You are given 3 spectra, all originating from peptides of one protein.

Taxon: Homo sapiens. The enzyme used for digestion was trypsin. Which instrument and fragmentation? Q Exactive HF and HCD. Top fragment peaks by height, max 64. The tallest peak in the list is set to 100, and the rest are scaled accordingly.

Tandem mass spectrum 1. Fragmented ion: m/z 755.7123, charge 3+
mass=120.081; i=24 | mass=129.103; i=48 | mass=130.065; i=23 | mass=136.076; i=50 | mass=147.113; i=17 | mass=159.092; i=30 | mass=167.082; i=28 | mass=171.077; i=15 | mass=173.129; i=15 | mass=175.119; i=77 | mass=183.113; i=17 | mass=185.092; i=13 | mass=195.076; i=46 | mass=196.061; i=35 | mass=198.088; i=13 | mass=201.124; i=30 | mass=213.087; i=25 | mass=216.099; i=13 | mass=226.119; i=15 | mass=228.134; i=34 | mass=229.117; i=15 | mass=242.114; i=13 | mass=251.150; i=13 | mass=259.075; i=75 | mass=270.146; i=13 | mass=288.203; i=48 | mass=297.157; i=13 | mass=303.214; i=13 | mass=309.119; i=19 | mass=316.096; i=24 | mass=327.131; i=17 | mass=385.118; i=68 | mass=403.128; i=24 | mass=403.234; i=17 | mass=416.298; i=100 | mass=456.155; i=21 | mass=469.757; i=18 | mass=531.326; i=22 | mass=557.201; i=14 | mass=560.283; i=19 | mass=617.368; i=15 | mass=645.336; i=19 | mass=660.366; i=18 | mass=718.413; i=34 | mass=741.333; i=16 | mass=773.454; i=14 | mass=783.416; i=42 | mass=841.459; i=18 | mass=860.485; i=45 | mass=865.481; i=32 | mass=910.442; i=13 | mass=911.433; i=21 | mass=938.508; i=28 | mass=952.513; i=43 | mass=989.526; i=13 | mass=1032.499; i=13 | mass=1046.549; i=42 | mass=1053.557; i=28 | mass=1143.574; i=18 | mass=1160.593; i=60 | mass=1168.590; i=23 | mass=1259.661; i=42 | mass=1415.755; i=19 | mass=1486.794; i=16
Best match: EM[Oxidation]GSATSVAGVVNGESLEDIRK - 0.90
Assignments: 129.103 = y1-H2O, 147.113 = y1, 198.088 = internal GSA-H2O, 213.087 = b2-CH4SO, 216.099 = internal GSA, 228.134 = internal VAG, 259.075 = b2-H2O, 303.214 = y2, 316.096 = b3-H2O, 403.128 = b4-H2O, 416.298 = y3, 531.326 = y4, 660.366 = y5, 773.454 = y6, 860.485 = y7, 989.526 = y8, 1046.549 = y9, 1143.574 = y10-NH3, 1160.593 = y10, 1259.661 = y11, 1415.755 = y13, 1486.794 = y14

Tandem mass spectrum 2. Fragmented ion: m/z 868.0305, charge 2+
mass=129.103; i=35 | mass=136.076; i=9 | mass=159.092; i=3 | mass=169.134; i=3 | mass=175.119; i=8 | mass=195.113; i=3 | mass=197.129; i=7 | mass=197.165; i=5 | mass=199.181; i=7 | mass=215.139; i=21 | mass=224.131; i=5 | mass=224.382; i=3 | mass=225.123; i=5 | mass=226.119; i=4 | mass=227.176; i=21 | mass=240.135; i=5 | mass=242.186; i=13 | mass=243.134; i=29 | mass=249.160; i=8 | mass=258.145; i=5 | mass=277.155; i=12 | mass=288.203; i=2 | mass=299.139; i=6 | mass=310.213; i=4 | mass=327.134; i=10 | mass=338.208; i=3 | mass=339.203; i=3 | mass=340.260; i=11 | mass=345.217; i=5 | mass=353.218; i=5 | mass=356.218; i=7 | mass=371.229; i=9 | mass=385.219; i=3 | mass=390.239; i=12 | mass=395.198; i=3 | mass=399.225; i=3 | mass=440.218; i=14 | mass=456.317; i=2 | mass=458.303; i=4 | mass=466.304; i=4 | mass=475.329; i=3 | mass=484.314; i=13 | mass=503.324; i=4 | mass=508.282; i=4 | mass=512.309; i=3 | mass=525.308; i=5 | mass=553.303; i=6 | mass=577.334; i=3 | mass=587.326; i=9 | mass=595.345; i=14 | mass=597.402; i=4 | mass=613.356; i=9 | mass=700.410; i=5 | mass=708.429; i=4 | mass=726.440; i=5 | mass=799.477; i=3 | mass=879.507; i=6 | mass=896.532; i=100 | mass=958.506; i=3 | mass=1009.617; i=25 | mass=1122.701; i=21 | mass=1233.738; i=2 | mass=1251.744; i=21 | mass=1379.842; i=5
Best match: ELLKELLPVIGQNLR - 0.99
Assignments: 169.134 = internal PV-CO, 175.119 = y1, 197.129 = internal PV, 199.181 = internal LL-CO, 215.139 = a2, 225.123 = b2-H2O, 227.176 = internal LL, 240.135 = internal KE-H2O, 242.186 = internal LK, 243.134 = b2, 258.145 = internal KE, 288.203 = y2, 310.213 = internal LPV, 338.208 = b3-H2O, 353.218 = internal LKE-H2O, 356.218 = b3, 371.229 = internal LKE, 385.219 = y3-NH3, 456.317 = a4, 466.304 = b4-H2O, 484.314 = b4, 587.326 = y5, 595.345 = b5-H2O, 613.356 = b5, 700.410 = y6, 708.429 = b6-H2O, 726.440 = b6, 799.477 = y7, 879.507 = y8-NH3, 896.532 = y8, 1009.617 = y9, 1122.701 = y10, 1233.738 = y11-H2O, 1251.744 = y11, 1379.842 = y12

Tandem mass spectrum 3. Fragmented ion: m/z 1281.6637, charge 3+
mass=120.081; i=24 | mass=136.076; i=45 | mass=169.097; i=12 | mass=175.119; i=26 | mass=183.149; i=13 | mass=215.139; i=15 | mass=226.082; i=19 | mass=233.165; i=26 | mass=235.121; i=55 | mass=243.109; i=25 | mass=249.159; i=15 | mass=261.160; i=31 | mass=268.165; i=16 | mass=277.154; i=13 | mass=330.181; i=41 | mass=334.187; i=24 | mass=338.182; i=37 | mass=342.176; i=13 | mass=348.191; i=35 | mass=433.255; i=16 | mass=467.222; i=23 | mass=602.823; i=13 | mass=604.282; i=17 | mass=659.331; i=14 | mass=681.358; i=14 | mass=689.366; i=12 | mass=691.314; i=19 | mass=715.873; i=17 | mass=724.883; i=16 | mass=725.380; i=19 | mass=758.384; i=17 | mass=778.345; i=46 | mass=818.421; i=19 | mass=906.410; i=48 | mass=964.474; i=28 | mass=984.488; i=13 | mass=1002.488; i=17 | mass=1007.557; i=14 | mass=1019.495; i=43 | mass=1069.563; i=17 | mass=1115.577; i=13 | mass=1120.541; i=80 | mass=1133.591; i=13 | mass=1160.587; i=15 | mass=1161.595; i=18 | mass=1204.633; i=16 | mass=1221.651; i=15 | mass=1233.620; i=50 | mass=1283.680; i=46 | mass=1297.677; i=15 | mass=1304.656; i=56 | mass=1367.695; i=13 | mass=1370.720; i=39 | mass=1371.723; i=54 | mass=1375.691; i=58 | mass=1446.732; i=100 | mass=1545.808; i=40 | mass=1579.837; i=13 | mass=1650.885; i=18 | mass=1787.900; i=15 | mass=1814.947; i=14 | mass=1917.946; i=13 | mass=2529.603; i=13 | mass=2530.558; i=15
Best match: LFSVPHVVQQETTLAYLENQVAAALTLQSSHEYR - 0.99
Assignments: 120.081 = imm F, 136.076 = imm Y, 175.119 = y1, 215.139 = internal TL, 233.165 = a2, 243.109 = internal NQ, 249.159 = internal YL-CO, 261.160 = b2, 277.154 = internal YL, 330.181 = b3-H2O, 334.187 = internal VPH, 338.182 = y2, 342.176 = internal NQV, 348.191 = b3, 433.255 = internal VPHV, 467.222 = y3, 604.282 = y4, 691.314 = y5, 724.883 = b13-H2O(2+), 725.380 = b13-NH3(2+), 778.345 = y6, 906.410 = y7, 1007.557 = b9, 1019.495 = y8, 1120.541 = y9, 1233.620 = y10, 1304.656 = y11, 1375.691 = y12, 1446.732 = y13, 1545.808 = y14, 1579.837 = b14, 1650.885 = b15, 1787.900 = y16

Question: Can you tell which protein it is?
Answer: Protein HIRA (HIRA, P54198).

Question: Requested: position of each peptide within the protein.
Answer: EMGSATSVAGVVNGESLEDIRK (422-443), LFSVPHVVQQETTLAYLENQVAAALTLQSSHEYR (903-936), ELLKELLPVIGQNLR (985-999).

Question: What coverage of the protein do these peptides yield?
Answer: In residues: 71 of 1017, or 7%.